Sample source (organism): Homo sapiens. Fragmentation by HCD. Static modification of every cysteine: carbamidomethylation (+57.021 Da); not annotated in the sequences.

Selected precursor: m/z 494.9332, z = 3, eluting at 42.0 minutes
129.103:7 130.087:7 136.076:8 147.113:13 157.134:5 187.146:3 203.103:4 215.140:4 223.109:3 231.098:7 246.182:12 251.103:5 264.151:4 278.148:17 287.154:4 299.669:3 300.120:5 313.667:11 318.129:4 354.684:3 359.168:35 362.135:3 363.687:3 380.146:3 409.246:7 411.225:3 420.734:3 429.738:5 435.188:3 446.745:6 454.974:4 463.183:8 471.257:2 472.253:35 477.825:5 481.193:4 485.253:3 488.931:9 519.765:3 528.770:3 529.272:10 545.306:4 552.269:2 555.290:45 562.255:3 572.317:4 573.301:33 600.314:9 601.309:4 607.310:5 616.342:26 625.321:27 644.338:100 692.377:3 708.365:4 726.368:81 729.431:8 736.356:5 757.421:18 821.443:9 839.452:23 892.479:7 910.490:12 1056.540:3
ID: RSDLTALTESYVK
Confidence: confident
Next best: none found
Elemental formula: C64H107N17O23
Calculated mass: 1481.7726 Da
Share of listed intensity explained: 89%
Bonds covered: 9 of 12
Organism: Homo sapiens
Precursor neutral mass: 1481.778 Da
Residues whose order the peaks leave open: R1-D3, E9-S10
Matched peaks: 147.113 [y1]; 246.182 [y2]; 409.246 [y3]; 625.321 [y5]; 726.368 [y6]; 363.687 [y6++]; 839.452 [y7]; 910.490 [y8]; 359.168 [b3]; 472.253 [b4]; 573.301 [b5]; 287.154 [b5++]; 644.338 [b6]; 757.421 [b7]; 429.738 [b8++]; 129.103 [y1-H2O]; 130.087 [y1-NH3]; 607.310 [y5-H2O]; 708.365 [y6-H2O]; 354.684 [y6-H2O++]; 821.443 [y7-H2O]; 411.225 [y7-H2O++]; 892.479 [y8-H2O]; 446.745 [y8-H2O++]; 555.290 [b5-H2O]; 278.148 [b5-H2O++]; 313.667 [b6-H2O++]; 420.734 [b8-H2O++]; 485.253 [b9-H2O++]; 1056.540 [b10-H2O]; 528.770 [b10-H2O++]; 545.306 [a5]; 616.342 [a6]; 729.431 [a7]; 488.931 [precursor-H2O+++]; 187.146 [int(LT-CO)]; 203.103 [int(TE-CO)]; 215.140 [int(LT)]; 223.109 [int(SY-CO)]; 231.098 [int(TE)]; 251.103 [int(SY)]; 300.120 [int(TES-H2O)]; 318.129 [int(TES)]; 362.135 [int(ESY-H2O)]; 380.146 [int(ESY)]; 481.193 [int(TESY)]; 136.076 [Imm-Y]